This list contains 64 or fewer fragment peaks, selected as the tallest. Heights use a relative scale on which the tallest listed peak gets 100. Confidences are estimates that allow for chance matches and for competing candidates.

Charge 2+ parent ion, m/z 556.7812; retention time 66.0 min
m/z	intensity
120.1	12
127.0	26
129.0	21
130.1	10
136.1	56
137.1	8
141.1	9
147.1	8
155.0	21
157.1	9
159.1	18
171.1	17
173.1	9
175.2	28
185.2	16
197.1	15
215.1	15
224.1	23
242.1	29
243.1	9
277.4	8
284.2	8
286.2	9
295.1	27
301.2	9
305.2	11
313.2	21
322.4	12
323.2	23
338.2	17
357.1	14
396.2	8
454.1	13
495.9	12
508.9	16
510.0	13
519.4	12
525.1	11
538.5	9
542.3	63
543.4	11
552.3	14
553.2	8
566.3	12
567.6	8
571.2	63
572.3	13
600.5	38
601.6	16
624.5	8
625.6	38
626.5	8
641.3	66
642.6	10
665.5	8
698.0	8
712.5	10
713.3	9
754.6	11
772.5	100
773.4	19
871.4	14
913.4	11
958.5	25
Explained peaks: y1 175.2 | y4 542.3 | y5 641.3 | y6 772.5 | y7 871.4 | y8 958.5 | b2 155.0 | b3 242.1 | b6 571.2 | b8²⁺ 396.2 | y1-H2O 157.1 | y2-NH3 305.2 | b3-H2O 224.1 | b4-H2O 323.2 | b5-H2O 454.1 | a2 127.0 | a4 313.2 | Imm-F 120.1 | Imm-Y 136.1 | y4 M+1 543.4 | b6 M+1 572.3
Leading candidate: GPSVMVGYFR
Match probability: 99%
Alternative assignments: -
Monoisotopic mass: 1111.5485 Da | Matched intensity: 53% | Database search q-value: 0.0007

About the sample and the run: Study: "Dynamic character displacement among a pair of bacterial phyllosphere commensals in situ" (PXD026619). Species in the dataset: Rhizobium sp. Leaf68 and Sphingomonas sp. Leaf257. Enzyme: trypsin. Which instrument and fragmentation? Orbitrap Fusion and HCD. Fragments were measured at unit resolution, so match them within 0.5 m/z.